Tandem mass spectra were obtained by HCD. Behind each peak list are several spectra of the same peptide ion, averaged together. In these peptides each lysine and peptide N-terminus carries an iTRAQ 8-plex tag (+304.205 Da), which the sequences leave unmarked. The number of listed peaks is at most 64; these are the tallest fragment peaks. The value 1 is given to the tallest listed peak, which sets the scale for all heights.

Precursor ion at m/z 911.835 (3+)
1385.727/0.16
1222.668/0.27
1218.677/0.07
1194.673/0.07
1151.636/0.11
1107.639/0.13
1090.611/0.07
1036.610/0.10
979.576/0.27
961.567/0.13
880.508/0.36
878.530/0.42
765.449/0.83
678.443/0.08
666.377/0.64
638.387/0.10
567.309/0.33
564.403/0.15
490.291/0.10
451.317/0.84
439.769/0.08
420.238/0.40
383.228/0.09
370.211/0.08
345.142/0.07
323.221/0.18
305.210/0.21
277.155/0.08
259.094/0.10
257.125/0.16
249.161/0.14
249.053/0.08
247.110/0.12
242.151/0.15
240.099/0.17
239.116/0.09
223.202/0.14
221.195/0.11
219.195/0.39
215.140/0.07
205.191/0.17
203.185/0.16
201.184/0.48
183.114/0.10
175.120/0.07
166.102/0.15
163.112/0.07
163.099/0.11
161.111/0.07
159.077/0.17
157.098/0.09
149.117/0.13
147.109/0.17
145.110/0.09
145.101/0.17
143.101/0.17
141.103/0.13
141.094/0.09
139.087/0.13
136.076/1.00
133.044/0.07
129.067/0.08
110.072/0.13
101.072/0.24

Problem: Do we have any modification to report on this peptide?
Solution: Yes, the peptide bears deamidation on N8.

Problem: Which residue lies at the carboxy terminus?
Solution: Lysine, K.

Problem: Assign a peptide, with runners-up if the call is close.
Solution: DFVVLTGN(deam)AYLQQVDSNIK, 0.98

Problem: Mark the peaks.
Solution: 136.076 is imm(Y), 451.317 is y1, 765.449 is b4, 666.377 is b3, 878.530 is b5, 420.238 is b1, 880.508 is y5, 567.309 is b2, 979.576 is b6, 1222.668 is b9, 101.072 is imm(Q), 305.210 is whole tag, 159.077 is internal-TG, 257.125 is internal-QQ, 1385.727 is b10, 564.403 is y2, 242.151 is internal-LQ, 249.161 is internal-YL-CO, 1107.639 is y7, 961.567 is b6-H2O, 1151.636 is b8, 1036.610 is b7, 490.291 is y6(2+), 638.387 is a3, 678.443 is y3, 277.155 is internal-YL, 370.211 is internal-LQQ, 215.140 is internal-LT, 1218.677 is y8-NH3, 1090.611 is y7-NH3, 1194.673 is a9, 345.142 is internal-TGN(deam)A

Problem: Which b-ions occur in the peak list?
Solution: b1, b2, b3, b4, b5, b6, b7, b8, b9 and b10.